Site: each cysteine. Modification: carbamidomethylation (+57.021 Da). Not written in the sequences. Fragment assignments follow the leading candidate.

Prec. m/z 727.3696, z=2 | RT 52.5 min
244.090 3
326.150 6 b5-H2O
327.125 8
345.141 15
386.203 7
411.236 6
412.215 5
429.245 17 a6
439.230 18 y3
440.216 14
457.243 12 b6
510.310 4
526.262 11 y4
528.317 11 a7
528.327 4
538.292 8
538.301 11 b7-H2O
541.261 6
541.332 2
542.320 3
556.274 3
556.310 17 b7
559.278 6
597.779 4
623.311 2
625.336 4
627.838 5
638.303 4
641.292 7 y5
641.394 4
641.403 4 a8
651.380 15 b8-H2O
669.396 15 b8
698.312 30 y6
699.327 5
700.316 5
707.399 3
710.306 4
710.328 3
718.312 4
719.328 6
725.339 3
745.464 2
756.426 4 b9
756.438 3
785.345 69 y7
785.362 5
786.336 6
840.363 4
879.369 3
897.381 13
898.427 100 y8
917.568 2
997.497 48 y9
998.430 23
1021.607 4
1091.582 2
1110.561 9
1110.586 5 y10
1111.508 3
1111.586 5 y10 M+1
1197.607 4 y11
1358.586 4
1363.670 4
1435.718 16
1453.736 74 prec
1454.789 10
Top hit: AGAGSLVLSGDSTYR
Certainty: very high
Theoretical neutral mass: 1452.7209 Da | Precursor mass error: +2.6 ppm | Measured neutral mass: 1452.725 Da | Residues whose order the peaks leave open: A1-G4, T13-R15
Another precursor seems to contribute: DQTLTGDSGGYWR, charge 2, m/z 728.33; its peaks: b3 345.141, y5 638.303, y6 725.339, y7 840.363, y8 897.381, y9 998.430

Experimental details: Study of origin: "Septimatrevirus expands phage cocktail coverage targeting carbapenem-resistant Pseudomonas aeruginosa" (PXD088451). Digested with trypsin. Instrument of acquisition: timsTOF HT.